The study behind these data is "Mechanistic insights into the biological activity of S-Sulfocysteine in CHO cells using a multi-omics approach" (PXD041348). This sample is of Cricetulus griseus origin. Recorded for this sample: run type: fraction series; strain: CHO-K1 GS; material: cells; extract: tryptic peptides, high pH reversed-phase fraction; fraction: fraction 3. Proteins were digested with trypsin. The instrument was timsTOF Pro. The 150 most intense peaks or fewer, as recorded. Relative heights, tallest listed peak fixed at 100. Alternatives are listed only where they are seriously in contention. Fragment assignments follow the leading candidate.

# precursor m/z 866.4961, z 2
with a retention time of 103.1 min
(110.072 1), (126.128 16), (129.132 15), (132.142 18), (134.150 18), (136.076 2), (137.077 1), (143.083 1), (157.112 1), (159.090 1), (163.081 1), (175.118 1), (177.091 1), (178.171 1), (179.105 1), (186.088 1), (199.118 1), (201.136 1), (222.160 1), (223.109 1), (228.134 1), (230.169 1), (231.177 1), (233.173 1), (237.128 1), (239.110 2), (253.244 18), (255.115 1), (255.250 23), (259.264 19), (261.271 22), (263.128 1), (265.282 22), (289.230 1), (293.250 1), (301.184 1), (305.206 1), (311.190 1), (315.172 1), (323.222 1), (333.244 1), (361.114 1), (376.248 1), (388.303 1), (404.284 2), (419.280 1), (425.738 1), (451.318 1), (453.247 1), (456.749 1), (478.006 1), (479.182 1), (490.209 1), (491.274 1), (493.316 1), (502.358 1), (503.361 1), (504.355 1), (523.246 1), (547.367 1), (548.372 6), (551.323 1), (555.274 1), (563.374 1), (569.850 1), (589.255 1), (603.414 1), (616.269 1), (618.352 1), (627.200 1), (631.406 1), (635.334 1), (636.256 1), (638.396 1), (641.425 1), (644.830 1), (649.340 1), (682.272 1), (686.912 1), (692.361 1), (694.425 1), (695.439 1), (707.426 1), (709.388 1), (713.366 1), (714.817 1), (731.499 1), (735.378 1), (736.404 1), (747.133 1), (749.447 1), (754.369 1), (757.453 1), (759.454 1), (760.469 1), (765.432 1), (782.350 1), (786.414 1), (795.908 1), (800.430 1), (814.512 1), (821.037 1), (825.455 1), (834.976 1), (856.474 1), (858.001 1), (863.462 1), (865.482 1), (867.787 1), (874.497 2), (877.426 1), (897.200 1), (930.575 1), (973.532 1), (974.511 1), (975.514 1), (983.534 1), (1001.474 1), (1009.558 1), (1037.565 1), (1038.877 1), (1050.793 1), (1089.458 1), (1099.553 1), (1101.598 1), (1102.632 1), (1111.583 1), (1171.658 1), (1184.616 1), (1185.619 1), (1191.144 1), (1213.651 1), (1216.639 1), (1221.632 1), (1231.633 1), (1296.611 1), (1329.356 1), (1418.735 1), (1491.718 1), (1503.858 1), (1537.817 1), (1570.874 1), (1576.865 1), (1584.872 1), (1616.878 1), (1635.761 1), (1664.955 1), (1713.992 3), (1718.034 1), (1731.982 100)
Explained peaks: 126.13: reporter ion, 129.13: reporter ion, 132.14: reporter ion, 134.15: reporter ion, 136.08: imm. Y, 404.28: b1+, 451.32: y1+, 548.37: y2+, 603.41: a3+, 631.41: b3+, 695.44: y3+, 759.45: b4+, 856.47: b5-H2O+, 858.00: precursor-NH3++, 874.50: b5+, 973.53: y5+, 1009.56: a6+, 1037.57: b6+, 1101.60: y6+, 1184.62: b7+, 1185.62: b7+ M+1, 1731.98: precursor+
Candidates:
  [TMTpro]-VVQQDYFPK[TMTpro], probable, 90%
Modifications: a TMTpro tag on the N-terminus and a TMTpro tag on K9 | Precursor mass error: -4.4 ppm | Bond coverage: 7 of 8 | Peptide ends: one end was not made by the enzyme